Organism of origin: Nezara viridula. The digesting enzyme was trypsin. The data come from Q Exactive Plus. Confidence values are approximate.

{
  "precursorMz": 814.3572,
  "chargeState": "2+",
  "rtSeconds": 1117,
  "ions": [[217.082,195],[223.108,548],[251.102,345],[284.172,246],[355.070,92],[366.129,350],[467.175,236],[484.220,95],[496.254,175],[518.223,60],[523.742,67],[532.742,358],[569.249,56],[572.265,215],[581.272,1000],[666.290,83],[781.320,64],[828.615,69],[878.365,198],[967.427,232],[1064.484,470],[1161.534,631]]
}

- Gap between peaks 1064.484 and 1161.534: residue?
  The difference is 97.050, which corresponds to proline (P), residue mass 97.053.

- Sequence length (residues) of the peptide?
  Length: 14 residues.

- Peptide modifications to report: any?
  No reportable modification.

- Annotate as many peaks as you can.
  y2 +HK = 284.172, y4 +PD = 496.254, y8 = 967.427, y8^2 = 484.220, y9 +P = 1064.484, y9^2 = 532.742, y10 +P = 1161.534, y10^2 = 581.272, b2 +SY = 251.102, b3 +D = 366.129, b4 +T = 467.175, y9-18^2 = 523.742, y10-18^2 = 572.265, a2 = 223.108, internal DT = 217.082, internal PPPNME = 666.290

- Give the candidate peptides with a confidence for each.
  1. SYDTPPPNMEPDHK, probability 0.99

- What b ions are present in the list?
  b2, b3 and b4.